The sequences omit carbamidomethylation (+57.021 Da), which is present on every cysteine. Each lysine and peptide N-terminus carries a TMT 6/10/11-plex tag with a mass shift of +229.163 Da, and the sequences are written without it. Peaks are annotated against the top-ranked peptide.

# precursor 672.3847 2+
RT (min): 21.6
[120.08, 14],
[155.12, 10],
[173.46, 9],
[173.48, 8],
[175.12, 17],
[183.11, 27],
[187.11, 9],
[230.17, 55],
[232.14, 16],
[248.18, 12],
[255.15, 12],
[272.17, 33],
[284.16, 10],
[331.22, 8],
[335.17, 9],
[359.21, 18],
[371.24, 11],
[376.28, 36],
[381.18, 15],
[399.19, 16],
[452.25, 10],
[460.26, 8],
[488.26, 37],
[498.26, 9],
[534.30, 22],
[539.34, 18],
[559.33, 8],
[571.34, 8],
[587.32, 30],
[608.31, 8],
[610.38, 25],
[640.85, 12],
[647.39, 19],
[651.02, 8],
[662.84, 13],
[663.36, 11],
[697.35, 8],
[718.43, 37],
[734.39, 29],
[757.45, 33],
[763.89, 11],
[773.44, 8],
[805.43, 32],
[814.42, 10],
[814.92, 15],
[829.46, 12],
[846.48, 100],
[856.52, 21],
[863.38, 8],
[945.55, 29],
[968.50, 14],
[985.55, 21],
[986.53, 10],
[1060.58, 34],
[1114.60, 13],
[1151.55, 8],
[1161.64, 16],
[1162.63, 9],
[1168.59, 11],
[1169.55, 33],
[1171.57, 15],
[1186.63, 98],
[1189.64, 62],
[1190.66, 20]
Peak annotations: 376.28: y1, 539.34: y2, 610.38: y3, 757.45: y4, 856.52: y5, 985.55: y6, 359.21: b1, 488.26: b2, 587.32: b3, 734.39: b4, 805.43: b5, 968.50: b6, 331.22: a1, 460.26: a2, 559.33: a3, 120.08: imm F, 230.17: tag ion
Peptide call: EEVFAYK
Probability correct: 0.99
Modifications: only the fixed ones | Elemental formula: C58[13C]8H100N10[15N]2O17 | Monoisotopic mass: 1342.7538 Da | Share of listed intensity explained: 31% | Cleavages seen: 6 of 6 | Protein match: Golgi apparatus protein 1 (CHLRE_12g512000v5, A0A2K3D2H8) | Location: 305-311 | Neutral mass: 1342.755 Da | Order taken from the database: none

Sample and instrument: Origin (species): Chlamydomonas reinhardtii. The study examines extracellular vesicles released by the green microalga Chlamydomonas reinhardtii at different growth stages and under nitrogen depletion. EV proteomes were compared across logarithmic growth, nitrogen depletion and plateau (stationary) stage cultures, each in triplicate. The sample: material: extracellular vesicles from culture medium. Protease: trypsin. Precursors were fragmented using HCD; instrument: Orbitrap Fusion.